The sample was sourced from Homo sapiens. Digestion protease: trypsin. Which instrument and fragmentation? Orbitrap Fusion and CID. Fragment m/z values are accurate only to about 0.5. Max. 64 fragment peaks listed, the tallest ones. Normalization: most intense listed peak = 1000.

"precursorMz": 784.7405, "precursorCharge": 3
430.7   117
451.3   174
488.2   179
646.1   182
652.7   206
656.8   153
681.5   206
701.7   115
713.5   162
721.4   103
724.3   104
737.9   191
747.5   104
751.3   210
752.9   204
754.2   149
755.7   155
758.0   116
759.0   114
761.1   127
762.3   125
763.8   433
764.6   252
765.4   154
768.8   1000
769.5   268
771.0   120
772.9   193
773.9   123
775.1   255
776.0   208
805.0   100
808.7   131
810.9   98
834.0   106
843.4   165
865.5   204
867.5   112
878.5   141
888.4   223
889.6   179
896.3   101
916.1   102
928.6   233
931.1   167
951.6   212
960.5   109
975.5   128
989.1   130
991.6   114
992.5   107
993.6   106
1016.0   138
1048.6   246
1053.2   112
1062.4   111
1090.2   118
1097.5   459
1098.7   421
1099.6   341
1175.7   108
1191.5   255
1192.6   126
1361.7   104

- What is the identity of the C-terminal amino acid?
  R, arginine.

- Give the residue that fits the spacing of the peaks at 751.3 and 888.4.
  gap=137.1; residue=histidine (H); residue mass=137.1

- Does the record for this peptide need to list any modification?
  Yes. To be listed: a TMTpro tag on the N-terminus and carbamidomethylation on C3.

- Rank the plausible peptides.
  (+304.21)-QAC(+57.02)TLLGISESHQMGIFR
How sure: confident, 99%

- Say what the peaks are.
  652.7 is y11++ | 681.5 is y12++ | 737.9 is y13++ | 751.3 is y6 | 865.5 is b13++ | 878.5 is b5 | 888.4 is y7 | 931.1 is b14++ | 960.5 is y17++ | 975.5 is y8 | 991.6 is b6 | 1016.0 is b16++ | 1048.6 is b7 | 1191.5 is y10 | 1192.6 is y10 isotope | 1361.7 is y12